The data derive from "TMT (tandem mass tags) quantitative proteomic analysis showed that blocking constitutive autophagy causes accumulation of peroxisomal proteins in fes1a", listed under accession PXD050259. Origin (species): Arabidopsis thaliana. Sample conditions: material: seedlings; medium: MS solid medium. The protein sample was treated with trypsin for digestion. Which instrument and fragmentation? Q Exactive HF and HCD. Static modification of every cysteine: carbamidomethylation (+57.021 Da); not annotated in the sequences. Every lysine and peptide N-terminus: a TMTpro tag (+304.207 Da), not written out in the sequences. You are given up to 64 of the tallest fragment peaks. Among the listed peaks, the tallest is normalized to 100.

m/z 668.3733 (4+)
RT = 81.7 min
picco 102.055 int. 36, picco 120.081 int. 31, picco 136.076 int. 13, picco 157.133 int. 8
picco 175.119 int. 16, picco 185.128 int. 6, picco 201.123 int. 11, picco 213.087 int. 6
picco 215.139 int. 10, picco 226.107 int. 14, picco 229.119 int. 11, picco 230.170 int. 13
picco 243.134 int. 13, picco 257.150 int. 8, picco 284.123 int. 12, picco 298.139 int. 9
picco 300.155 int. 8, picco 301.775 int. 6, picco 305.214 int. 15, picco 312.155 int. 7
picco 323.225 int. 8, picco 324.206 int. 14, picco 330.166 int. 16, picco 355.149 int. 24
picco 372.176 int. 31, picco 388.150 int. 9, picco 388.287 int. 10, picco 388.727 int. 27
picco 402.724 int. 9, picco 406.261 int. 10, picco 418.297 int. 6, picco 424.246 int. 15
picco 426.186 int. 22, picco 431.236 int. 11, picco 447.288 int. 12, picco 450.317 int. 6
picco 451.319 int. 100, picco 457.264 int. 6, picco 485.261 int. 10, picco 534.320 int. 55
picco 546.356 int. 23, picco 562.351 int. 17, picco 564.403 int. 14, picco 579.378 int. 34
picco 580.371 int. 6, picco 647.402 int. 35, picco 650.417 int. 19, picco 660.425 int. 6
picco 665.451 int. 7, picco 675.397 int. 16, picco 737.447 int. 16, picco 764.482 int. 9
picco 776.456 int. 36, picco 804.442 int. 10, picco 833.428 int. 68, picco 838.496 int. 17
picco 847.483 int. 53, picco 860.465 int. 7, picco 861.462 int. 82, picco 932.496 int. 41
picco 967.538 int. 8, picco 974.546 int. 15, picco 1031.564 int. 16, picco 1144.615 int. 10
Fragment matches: 102.055 -> E immonium | 300.155 -> ALD internal | 305.214 -> intact tag | 312.155 -> ITD-H2O internal | 330.166 -> ITD internal | 406.261 -> b1 | 451.319 -> y1 | 534.320 -> b2 | 562.351 -> y2-NH3 | 579.378 -> y2 | 647.402 -> b3 | 650.417 -> y3 | 737.447 -> y4 | 838.496 -> y5 | 847.483 -> b5 | 967.538 -> y6 | 1144.615 -> b8-H2O
Putative IDs:
#1 TQLEALDSVITDLETSAQK 0.99
Modified residues: only the fixed ones | Precursor neutral mass: 2669.464 Da | Order not fixed by the main ion series: E4-A5, L6-L13